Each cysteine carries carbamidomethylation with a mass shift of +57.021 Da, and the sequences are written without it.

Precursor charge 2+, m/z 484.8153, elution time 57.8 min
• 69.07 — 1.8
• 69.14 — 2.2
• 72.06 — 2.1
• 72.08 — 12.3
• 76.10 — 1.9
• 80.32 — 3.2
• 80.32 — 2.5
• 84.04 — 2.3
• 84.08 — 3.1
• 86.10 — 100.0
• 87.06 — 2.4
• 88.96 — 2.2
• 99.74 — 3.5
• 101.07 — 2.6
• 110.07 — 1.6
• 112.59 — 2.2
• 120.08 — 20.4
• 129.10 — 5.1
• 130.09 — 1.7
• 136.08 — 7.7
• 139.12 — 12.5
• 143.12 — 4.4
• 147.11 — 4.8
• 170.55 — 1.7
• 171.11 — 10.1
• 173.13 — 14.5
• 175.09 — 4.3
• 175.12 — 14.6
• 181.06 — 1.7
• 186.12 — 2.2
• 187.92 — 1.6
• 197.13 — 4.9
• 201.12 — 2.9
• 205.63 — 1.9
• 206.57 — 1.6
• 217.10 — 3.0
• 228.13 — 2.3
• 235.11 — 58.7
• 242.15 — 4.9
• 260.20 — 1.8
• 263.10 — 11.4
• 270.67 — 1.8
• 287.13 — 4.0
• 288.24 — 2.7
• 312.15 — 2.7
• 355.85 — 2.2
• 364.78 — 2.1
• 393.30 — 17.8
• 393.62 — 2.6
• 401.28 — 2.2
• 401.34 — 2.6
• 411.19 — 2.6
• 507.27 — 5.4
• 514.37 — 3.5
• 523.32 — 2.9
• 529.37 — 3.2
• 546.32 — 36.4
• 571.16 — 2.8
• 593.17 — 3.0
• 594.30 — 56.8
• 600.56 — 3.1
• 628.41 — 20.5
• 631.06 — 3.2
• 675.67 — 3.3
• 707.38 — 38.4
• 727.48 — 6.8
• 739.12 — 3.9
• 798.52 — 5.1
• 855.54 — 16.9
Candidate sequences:
  LGAVNLLLR, probability 99%
Theoretical neutral mass: 967.6179 Da | Backbone bonds with an ion: 7 of 8 | Measured neutral mass: 967.616 Da
Labelled peaks: Imm-V at 72.08, Imm-L/I at 86.10, Imm-N at 87.06, a2 at 143.12, b2 at 171.11, y1 at 175.12, int GAV at 228.13, b3 at 242.15, y3 at 401.28, y4 at 514.37, y5 at 628.41, y6 at 727.48, y7 at 798.52, y8 at 855.54

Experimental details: The sample under study is from Schistosoma mansoni. Sample conditions: material: esophageal fragment of adult worm; time: adult, 45 days after mouse infection. The peptides result from digestion with trypsin. Recorded on Q Exactive HF.